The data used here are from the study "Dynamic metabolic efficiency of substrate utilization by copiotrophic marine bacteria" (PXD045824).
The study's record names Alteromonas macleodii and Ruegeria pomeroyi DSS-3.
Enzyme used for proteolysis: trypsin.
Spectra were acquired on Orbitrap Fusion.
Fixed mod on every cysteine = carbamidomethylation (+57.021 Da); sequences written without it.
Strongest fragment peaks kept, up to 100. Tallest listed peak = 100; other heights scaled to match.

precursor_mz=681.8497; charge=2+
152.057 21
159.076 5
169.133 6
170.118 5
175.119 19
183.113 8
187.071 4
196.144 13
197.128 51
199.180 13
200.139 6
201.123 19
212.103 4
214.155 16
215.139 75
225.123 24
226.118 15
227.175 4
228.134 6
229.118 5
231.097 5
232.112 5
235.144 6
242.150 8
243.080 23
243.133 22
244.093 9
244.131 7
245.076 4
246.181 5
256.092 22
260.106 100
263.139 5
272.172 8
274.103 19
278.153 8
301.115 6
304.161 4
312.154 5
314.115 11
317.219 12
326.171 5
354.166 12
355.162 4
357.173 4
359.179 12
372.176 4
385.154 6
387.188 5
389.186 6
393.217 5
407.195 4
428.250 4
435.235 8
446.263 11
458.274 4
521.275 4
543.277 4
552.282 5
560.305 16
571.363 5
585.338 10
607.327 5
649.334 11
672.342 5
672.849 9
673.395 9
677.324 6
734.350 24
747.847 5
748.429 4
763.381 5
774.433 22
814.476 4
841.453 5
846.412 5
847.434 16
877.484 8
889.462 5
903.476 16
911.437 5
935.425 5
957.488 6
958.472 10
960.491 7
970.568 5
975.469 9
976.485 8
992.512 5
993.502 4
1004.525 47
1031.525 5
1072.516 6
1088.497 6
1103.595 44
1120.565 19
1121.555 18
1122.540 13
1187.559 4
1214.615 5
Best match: MQVTETLNEGLK [0.99]
Mods: none
Chemical formula: C57H99N15O21S
Intensity explained: 31%
Protein's organism: Ruegeria pomeroyi
Precursor neutral mass: 1361.685 Da
Order not fixed by the main ion series: M1-Q2, G10-K12
Annotation: 232.112 -> a2, 243.080 -> b2-NH3, 260.106 -> b2, 301.115 -> int NEG, 317.219 -> y3, 359.179 -> b3, 428.250 -> y4-H2O, 446.263 -> y4, 543.277 -> y5-NH3, 560.305 -> y5, 607.327 -> y11-H2O(2+), 672.849 -> precursor-H2O(2+), 673.395 -> y6, 774.433 -> y7, 903.476 -> y8, 1004.525 -> y9, 1103.595 -> y10, 1214.615 -> y11-NH3
Looks chimeric with: EIELEDKFENM(ox)GAQM(ox)VK (3+), giving 243.133 -> b2, 246.181 -> y2, 372.176 -> b3, 393.217 -> y3, 521.275 -> y4, 649.334 -> y6